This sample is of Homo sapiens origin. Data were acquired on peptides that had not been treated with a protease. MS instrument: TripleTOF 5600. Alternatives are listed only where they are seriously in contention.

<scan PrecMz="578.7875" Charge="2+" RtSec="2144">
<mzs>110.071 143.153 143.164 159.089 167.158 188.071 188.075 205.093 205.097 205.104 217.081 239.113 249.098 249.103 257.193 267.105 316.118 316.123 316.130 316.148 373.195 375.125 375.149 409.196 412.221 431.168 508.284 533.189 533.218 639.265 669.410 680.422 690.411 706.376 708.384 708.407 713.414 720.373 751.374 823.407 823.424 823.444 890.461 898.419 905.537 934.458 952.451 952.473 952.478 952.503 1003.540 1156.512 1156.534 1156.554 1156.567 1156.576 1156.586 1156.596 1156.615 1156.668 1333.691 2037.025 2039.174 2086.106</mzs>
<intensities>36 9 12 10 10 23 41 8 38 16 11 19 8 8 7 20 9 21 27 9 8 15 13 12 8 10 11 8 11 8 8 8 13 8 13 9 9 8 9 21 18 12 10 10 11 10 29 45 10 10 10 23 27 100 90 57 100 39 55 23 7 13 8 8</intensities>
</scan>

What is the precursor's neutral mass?
In daltons, 1155.560, from (m/z − 1.00728) × 2.

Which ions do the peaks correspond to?
y1 = 205.10, y7 = 890.46, b2 = 267.11, b4 = 508.28, b6 = 708.41, b7 = 823.42, b7^2 = 412.22, b8 = 952.47, y2-H2O = 316.13, b2-H2O = 249.10, b8-H2O = 934.46, a2 = 239.11, p = 1156.57, int(TVD) = 316.15, imm(H) = 110.07, imm(W) = 159.09

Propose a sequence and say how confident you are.
HEKLTVDEW, very strong

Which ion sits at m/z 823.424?
m/z 823.424: b7, the first 7 residues (HEKLTVD), charge 1+.

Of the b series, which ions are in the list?
b2, b4, b6, b7 and b8.